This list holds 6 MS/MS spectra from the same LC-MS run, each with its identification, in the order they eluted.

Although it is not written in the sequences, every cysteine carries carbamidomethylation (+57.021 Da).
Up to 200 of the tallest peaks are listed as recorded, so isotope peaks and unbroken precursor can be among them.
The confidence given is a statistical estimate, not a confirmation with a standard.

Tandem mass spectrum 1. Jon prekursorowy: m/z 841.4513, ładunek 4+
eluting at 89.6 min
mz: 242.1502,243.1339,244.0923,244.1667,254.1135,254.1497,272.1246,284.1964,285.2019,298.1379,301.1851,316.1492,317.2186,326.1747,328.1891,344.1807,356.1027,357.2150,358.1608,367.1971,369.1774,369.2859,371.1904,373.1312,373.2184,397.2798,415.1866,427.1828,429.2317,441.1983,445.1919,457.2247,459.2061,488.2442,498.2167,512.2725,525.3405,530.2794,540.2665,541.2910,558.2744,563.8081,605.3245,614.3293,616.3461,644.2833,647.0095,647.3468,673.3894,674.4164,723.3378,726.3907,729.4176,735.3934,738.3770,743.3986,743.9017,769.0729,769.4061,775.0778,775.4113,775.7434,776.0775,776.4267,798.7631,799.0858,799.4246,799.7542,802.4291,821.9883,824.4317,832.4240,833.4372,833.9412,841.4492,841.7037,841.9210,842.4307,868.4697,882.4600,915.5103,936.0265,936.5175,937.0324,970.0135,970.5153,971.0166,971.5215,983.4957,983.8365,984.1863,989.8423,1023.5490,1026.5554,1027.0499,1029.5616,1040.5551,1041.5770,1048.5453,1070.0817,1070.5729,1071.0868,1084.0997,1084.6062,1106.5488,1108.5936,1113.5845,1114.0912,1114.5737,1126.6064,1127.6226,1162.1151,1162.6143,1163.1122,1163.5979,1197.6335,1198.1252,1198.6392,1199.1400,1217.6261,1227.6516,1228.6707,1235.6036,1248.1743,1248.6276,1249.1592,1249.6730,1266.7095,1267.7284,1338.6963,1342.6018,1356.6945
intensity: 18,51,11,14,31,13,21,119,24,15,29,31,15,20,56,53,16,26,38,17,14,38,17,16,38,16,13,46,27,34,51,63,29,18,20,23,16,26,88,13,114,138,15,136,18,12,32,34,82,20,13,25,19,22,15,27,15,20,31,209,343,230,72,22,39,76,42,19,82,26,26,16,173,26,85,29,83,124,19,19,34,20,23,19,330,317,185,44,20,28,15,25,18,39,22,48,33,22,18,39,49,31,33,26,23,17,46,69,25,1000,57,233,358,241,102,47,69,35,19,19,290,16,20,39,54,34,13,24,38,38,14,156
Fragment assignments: 373.2184 -> y3; 488.2442 -> y4; 616.3461 -> y5; 729.4176 -> y6; 743.3986 -> y13++; 970.0135 -> y17++; 647.0095 -> y17+++; 1026.5554 -> y18++; 1070.0817 -> y19++; 1113.5845 -> y20++; 1162.1151 -> y21++; 775.0778 -> y21+++; 1197.6335 -> y22++; 798.7631 -> y22+++; 1248.1743 -> y23++; 284.1964 -> b3; 397.2798 -> b4; 525.3405 -> b5; 868.4697 -> b8; 1040.5551 -> b10; 1217.6261 -> b23++; 1023.5490 -> b10-NH3; 369.2859 -> a4; 841.4492 -> prec++++; 254.1135 -> PSS-H2O internal; 272.1246 -> PSS internal; 298.1379 -> DVT-H2O internal; 316.1492 -> DVT internal; 357.2150 -> LKD internal; 371.1904 -> IQE internal; 445.1919 -> EDVT internal; 285.2019 -> b3 13C; 647.3468 -> y17+++ 13C; 743.9017 -> y13++ 13C; 775.4113 -> y21+++ 13C; 775.7434 -> y21+++ 13C2; 776.0775 -> y21+++ 13C3; 841.7037 -> prec++++ 13C; 970.5153 -> y17++ 13C; 971.0166 -> y17++ 13C2; 971.5215 -> y17++ 13C3; 1027.0499 -> y18++ 13C; 1114.0912 -> y20++ 13C; 1162.6143 -> y21++ 13C; 1163.1122 -> y21++ 13C2; 1198.1252 -> y22++ 13C
Best candidate: LGLIQEDVTAPSSLPIQDRPESSTVLKDTPR (0.99)
Explained intensity: 45%
Looks chimeric with: VDIETPNLEGTLTGPK, 2+, precursor 842.43. Ions: 244.1667 -> y2; 301.1851 -> y3; 457.2247 -> b4; 558.2744 -> b5; 673.3894 -> y7; 802.4291 -> y8; 882.4600 -> b8; 915.5103 -> y9; 1029.5616 -> y10; 1126.6064 -> y11; 1227.6516 -> y12; 1356.6945 -> y13

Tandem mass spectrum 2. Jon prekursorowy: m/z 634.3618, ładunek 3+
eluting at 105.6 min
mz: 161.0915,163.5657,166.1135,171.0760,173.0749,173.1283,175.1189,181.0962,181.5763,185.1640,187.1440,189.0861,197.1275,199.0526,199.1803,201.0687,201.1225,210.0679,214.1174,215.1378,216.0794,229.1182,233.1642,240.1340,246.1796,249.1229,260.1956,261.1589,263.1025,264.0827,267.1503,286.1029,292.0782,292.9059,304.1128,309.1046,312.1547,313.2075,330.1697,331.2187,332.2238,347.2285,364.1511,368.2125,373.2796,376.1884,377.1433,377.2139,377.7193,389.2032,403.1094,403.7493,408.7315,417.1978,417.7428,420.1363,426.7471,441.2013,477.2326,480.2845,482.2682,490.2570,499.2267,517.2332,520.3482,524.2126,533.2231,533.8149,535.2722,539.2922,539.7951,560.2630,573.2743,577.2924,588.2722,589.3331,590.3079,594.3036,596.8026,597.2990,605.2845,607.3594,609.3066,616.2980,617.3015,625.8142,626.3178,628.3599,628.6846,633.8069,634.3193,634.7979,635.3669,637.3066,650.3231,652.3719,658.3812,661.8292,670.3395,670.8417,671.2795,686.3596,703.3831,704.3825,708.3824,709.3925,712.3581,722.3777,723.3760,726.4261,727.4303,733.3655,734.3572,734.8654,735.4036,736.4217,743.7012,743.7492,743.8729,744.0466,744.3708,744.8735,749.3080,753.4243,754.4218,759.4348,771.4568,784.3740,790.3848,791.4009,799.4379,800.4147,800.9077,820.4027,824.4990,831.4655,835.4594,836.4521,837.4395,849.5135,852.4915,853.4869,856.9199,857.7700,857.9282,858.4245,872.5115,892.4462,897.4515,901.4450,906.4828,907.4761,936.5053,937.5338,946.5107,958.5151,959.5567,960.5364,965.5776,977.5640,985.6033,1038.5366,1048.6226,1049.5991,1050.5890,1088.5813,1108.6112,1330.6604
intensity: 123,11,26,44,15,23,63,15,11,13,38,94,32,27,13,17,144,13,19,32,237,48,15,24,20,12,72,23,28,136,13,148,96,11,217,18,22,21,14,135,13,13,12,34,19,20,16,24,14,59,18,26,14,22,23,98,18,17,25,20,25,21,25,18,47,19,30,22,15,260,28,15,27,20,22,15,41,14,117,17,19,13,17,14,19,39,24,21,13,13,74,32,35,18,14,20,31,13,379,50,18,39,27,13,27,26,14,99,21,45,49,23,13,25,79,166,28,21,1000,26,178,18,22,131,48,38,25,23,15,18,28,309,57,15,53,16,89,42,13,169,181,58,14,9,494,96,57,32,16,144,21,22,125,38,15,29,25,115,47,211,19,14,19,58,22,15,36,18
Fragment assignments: 246.1796 -> y2; 347.2285 -> y3; 722.3777 -> y6; 835.4594 -> y7; 936.5053 -> y8; 1049.5991 -> y9; 652.3719 -> b6; 753.4243 -> b7; 377.2139 -> b7++; 852.4915 -> b8; 426.7471 -> b8++; 965.5776 -> b9; 533.8149 -> b10++; 589.3331 -> y5-H2O; 771.4568 -> y7-CH4SO; 872.5115 -> y8-CH4SO; 735.4036 -> b7-H2O; 368.2125 -> b7-H2O++; 417.7428 -> b8-H2O++; 1048.6226 -> b10-H2O; 824.4990 -> a8; 628.3599 -> prec-H2O+++; 628.6846 -> prec-NH3+++; 377.7193 -> b7++ 13C; 723.3760 -> y6 13C; 754.4218 -> b7 13C
Best candidate: VRIPEGTVLTLDM[Oxidation]LTVK (0.90)
Explained intensity: 14%
Looks chimeric with: CMQLTDFILK, 2+, precursor 634.82. Ions: 260.1956 -> y2; 292.0782 -> b2; 373.2796 -> y3; 420.1363 -> b3; 520.3482 -> y4; 533.2231 -> b4; 736.4217 -> y6; 977.5640 -> y8; 1108.6112 -> y9

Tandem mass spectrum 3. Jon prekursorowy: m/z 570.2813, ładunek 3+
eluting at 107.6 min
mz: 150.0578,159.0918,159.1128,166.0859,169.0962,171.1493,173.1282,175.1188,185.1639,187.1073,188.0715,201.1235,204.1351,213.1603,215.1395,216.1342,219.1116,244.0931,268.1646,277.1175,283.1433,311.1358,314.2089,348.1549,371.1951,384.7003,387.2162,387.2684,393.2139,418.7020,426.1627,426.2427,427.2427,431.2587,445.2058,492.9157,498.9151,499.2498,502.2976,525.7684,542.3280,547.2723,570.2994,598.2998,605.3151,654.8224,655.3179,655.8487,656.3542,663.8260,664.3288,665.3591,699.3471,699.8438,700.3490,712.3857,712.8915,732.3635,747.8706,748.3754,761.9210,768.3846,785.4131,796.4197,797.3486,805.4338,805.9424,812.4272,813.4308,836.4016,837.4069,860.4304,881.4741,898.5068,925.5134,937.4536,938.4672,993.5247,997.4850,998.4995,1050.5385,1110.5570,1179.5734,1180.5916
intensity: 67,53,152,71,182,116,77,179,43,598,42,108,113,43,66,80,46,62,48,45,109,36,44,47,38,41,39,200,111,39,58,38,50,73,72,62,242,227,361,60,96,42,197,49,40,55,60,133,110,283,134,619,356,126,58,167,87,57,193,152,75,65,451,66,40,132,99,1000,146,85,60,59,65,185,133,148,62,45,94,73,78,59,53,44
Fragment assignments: 175.1188 -> y1; 598.2998 -> y4; 699.3471 -> y5; 836.4016 -> y6; 418.7020 -> y6++; 937.4536 -> y7; 1050.5385 -> y8; 525.7684 -> y8++; 1179.5734 -> y9; 663.8260 -> y10++; 747.8706 -> y12++; 498.9151 -> y12+++; 654.8224 -> y10-H2O++; 655.3179 -> y10-NH3++; 547.2723 -> b10-H2O++; 187.1073 -> a2; 268.1646 -> VPA internal; 348.1549 -> AFE internal; 445.2058 -> PAFE internal; 499.2498 -> y12+++ 13C; 664.3288 -> y10++ 13C; 700.3490 -> y5 13C; 748.3754 -> y12++ 13C; 837.4069 -> y6 13C
Best candidate: DVPAFEITHTFFER (0.99)
Explained intensity: 32%

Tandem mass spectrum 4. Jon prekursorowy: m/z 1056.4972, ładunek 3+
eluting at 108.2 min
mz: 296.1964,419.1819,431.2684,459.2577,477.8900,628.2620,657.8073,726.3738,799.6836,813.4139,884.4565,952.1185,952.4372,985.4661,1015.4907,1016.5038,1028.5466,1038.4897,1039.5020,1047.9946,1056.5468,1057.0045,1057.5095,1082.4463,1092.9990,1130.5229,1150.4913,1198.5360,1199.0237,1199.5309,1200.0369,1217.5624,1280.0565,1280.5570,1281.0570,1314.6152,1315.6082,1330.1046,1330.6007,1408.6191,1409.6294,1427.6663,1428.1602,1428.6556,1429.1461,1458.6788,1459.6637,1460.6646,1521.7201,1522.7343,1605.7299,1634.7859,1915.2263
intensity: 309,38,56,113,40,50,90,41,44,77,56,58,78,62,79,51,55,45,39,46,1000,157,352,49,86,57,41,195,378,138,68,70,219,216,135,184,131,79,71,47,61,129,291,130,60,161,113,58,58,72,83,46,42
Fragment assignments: 726.3738 -> y6; 813.4139 -> y7; 884.4565 -> y8; 1015.4907 -> y9; 1130.5229 -> y10; 1217.5624 -> y11; 1314.6152 -> y12; 657.8073 -> y12++; 1458.6788 -> y14; 1605.7299 -> y15; 1198.5360 -> y22++; 1280.0565 -> y23++; 1427.6663 -> y26++; 296.1964 -> b3-H2O; 459.2577 -> PVVY internal; 1280.5570 -> y23++ 13C; 1281.0570 -> y23++ 13C2; 1315.6082 -> y12 13C; 1428.1602 -> y26++ 13C; 1428.6556 -> y26++ 13C2; 1429.1461 -> y26++ 13C3
Best candidate: LTVPVVYPDGTEQYFGSPSDMASTAEHIR (0.90)
Explained intensity: 44% | Species: Cricetulus griseus

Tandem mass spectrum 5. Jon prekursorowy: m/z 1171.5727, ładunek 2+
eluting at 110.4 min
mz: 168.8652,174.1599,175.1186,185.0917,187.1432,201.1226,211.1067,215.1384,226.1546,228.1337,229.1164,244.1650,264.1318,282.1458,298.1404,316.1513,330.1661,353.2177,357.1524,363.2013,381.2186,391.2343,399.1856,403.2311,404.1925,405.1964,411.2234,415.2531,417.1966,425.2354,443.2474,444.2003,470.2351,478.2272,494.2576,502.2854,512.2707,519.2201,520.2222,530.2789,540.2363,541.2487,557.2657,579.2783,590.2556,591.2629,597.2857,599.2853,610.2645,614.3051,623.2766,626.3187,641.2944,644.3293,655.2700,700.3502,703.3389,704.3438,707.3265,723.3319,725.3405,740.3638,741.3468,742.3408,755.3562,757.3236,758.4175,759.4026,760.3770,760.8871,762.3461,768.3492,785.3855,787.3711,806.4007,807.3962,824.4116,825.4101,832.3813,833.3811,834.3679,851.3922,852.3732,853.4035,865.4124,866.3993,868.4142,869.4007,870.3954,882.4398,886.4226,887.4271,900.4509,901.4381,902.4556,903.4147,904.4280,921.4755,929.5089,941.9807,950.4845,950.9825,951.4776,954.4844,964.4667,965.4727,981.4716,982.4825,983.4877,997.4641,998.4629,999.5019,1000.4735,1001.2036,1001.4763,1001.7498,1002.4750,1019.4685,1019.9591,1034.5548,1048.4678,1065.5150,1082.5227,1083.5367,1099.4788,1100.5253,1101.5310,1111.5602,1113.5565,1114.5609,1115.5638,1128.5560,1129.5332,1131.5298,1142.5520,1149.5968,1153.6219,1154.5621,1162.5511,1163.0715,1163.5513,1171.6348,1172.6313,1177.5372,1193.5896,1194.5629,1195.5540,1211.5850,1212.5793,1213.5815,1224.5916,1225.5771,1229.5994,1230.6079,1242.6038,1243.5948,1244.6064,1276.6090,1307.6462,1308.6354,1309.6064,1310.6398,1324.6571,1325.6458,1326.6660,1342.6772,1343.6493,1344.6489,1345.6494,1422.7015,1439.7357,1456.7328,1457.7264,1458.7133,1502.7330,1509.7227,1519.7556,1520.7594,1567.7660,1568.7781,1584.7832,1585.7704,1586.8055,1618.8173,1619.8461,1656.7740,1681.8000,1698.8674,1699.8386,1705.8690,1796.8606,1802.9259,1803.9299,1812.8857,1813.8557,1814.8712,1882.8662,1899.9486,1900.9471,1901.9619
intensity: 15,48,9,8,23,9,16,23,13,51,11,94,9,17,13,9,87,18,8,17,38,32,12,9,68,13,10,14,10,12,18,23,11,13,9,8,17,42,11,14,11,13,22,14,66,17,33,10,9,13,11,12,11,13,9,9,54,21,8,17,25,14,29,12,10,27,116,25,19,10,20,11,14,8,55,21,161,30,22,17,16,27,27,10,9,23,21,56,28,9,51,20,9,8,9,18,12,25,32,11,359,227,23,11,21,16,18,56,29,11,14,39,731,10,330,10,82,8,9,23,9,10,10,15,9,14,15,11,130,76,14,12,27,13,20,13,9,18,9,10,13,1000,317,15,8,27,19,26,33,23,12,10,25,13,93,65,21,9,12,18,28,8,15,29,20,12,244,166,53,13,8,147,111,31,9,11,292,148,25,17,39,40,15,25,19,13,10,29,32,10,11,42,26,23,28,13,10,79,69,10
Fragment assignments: 244.1650 -> y2; 404.1925 -> y3; 519.2201 -> y4; 590.2556 -> y5; 703.3389 -> y6; 832.3813 -> y7; 903.4147 -> y8; 1000.4735 -> y9; 1113.5565 -> y10; 1242.6038 -> y11; 1343.6493 -> y12; 1456.7328 -> y13; 1584.7832 -> y14; 1812.8857 -> y16; 215.1384 -> b2; 330.1661 -> b3; 443.2474 -> b4; 530.2789 -> b5; 644.3293 -> b6; 886.4226 -> b8; 999.5019 -> b9; 1229.5994 -> b11; 1342.6772 -> b12; 1439.7357 -> b13; 226.1546 -> y2-H2O; 1224.5916 -> y11-H2O; 1225.5771 -> y11-NH3; 1567.7660 -> y14-NH3; 1681.8000 -> y15-NH3; 1882.8662 -> y17-NH3; 425.2354 -> b4-H2O; 512.2707 -> b5-H2O; 626.3187 -> b6-H2O; 740.3638 -> b7-H2O; 741.3468 -> b7-NH3; 868.4142 -> b8-H2O; 869.4007 -> b8-NH3; 982.4825 -> b9-NH3; 1082.5227 -> b10-H2O; 1083.5367 -> b10-NH3; 1211.5850 -> b11-H2O; 1212.5793 -> b11-NH3; 1324.6571 -> b12-H2O; 1325.6458 -> b12-NH3; 1422.7015 -> b13-NH3; 187.1432 -> a2; 415.2531 -> a4; 502.2854 -> a5; 1162.5511 -> prec-H2O++; 1163.0715 -> prec-NH3++; 201.1226 -> LS internal; 229.1164 -> LD internal; 298.1404 -> PAE internal; 316.1513 -> DLS internal; 357.1524 -> NNQ internal; 411.2234 -> EIPA internal; 470.2351 -> NNQL internal; 597.2857 -> PAELAD internal; 405.1964 -> y3 13C; 520.2222 -> y4 13C; 591.2629 -> y5 13C; 704.3438 -> y6 13C; 833.3811 -> y7 13C; 887.4271 -> b8 13C; 983.4877 -> b9-NH3 13C; 1001.4763 -> y9 13C; 1002.4750 -> y9 13C2; 1114.5609 -> y10 13C; 1115.5638 -> y10 13C2; 1213.5815 -> b11-NH3 13C; 1230.6079 -> b11 13C; 1344.6489 -> y12 13C; 1345.6494 -> y12 13C2; 1457.7264 -> y13 13C; 1568.7781 -> y14-NH3 13C
Best candidate: TLDLSNNQLTEIPAELADCPK (0.99)
Explained intensity: 43%
Looks chimeric with: VQTDPPSVPICDLYPNGVFPK, 2+, precursor 1172.08. Ions: 228.1337 -> b2; 391.2343 -> y3; 725.3405 -> b7; 758.4175 -> y7; 824.4116 -> b8; 921.4755 -> y8; 1034.5548 -> b10; 1149.5968 -> y10; 1309.6064 -> b12; 1519.7556 -> y13; 1618.8173 -> y14; 1899.9486 -> y17

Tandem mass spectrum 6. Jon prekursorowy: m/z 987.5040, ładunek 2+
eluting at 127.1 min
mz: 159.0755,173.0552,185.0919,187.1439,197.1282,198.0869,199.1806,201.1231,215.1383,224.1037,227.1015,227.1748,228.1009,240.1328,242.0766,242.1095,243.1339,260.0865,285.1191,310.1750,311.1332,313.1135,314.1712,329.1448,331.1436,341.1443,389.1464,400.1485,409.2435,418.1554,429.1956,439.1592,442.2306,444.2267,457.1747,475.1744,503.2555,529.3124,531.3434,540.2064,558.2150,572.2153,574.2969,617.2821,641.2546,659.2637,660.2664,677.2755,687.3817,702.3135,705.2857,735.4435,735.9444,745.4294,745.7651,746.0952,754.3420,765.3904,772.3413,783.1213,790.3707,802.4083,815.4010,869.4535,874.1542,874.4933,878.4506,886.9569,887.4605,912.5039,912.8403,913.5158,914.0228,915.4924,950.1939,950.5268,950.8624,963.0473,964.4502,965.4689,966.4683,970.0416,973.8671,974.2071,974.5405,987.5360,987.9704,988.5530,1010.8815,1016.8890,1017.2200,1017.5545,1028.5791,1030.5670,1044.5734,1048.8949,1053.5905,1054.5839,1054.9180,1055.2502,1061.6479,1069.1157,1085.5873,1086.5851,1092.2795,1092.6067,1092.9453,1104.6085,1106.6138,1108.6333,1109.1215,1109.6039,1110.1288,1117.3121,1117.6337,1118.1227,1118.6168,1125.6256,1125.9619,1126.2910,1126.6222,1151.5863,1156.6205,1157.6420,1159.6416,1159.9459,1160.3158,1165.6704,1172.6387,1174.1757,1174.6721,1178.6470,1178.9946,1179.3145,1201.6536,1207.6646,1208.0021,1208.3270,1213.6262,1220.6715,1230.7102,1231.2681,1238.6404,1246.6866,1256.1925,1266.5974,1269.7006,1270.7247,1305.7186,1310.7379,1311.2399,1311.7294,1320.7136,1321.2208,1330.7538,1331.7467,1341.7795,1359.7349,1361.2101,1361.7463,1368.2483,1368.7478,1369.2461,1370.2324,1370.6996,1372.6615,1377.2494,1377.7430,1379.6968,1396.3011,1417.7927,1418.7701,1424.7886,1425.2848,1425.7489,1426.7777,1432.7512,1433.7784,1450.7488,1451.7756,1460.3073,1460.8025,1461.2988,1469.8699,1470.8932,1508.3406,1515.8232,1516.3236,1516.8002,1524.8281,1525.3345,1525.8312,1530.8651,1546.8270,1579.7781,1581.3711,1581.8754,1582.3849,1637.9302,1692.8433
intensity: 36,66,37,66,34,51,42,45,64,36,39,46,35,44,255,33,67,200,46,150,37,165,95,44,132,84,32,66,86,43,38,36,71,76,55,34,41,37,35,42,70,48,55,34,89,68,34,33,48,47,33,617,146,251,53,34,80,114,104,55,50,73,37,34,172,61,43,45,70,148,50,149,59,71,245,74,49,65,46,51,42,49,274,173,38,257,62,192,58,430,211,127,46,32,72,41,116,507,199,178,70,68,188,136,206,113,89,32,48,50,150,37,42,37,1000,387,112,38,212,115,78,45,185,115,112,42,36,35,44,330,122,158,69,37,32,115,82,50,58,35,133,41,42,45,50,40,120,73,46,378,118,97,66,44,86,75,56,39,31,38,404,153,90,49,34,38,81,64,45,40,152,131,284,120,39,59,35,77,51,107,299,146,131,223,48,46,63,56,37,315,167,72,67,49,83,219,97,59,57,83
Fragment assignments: 503.2555 -> y4; 574.2969 -> y5; 687.3817 -> y6; 802.4083 -> y7; 915.4924 -> y8; 1028.5791 -> y9; 1085.5873 -> y10; 1156.6205 -> y11; 1269.7006 -> y12; 1432.7512 -> y13; 1546.8270 -> y14; 886.9569 -> y16++; 705.2857 -> b6; 765.3904 -> y14-NH3++; 878.4506 -> y16-NH3++; 887.4605 -> y16++ 13C; 1086.5851 -> y10 13C
Best candidate: NSPENYLAGLLDLAQNNK (0.90)
Explained intensity: 7%
Looks chimeric with: IGCLLSGGLDSSLVAASLLK, 2+, precursor 987.55. Ions: 331.1436 -> b3; 444.2267 -> b4; 1330.7538 -> y14; 1417.7927 -> y15; 1530.8651 -> y16

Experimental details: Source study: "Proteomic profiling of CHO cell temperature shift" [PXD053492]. Sample: Cricetulus griseus. The sample: strain: CHO-K1 (monoclonal antibody producing); material: cells; medium: SFM-II; treatment: temperature shift to 31 °C. The peptides come from proteins digested with trypsin. The measurements used Orbitrap Eclipse as the mass spectrometer and HCD for fragmentation.